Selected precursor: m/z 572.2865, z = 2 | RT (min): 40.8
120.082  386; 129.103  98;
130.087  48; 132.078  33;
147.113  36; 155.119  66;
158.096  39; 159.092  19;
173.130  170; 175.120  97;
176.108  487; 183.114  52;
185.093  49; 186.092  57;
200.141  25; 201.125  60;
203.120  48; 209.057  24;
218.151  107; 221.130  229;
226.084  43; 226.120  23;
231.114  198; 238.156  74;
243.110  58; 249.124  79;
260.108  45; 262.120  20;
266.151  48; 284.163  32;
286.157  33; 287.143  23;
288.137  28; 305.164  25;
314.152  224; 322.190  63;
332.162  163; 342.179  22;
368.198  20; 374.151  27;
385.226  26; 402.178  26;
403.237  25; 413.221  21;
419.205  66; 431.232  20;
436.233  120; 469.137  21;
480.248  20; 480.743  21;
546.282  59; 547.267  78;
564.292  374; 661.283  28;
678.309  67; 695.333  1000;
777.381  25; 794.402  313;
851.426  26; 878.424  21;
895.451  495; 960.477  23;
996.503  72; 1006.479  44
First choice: FTTVMQNFR (99%)
Chemical formula: C51H78N14O14S
Bond coverage: 8 of 8
Observed mass: 1142.558 Da
Order not fixed by the main ion series: none
Peak annotations: 695.333 -> y(5) | 895.451 -> y(7) | 120.082 -> immonium F | 564.292 -> y(4) | 794.402 -> y(6) | 221.130 -> a(2) | 231.114 -> b(2)-H2O | 173.130 -> int(TV-CO) | 332.162 -> b(3)-H2O | 436.233 -> y(3) | 175.120 -> y(1) | 249.124 -> b(2) | 547.267 -> y(4)-NH3 | 996.503 -> y(8) | 678.309 -> y(5)-NH3 | 419.205 -> y(3)-NH3 | 322.190 -> y(2) | 201.125 -> int(TV) | 546.282 -> y(4)-H2O | 243.110 -> int(QN) | 183.114 -> int(TV-H2O) | 260.108 -> int(MQ) | 374.151 -> int(MQN) | 777.381 -> y(6)-NH3 | 305.164 -> y(2)-NH3 | 878.424 -> y(7)-NH3 | 431.232 -> b(4)-H2O | 262.120 -> int(NF)

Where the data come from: organism=Homo sapiens. Fragmentation = HCD.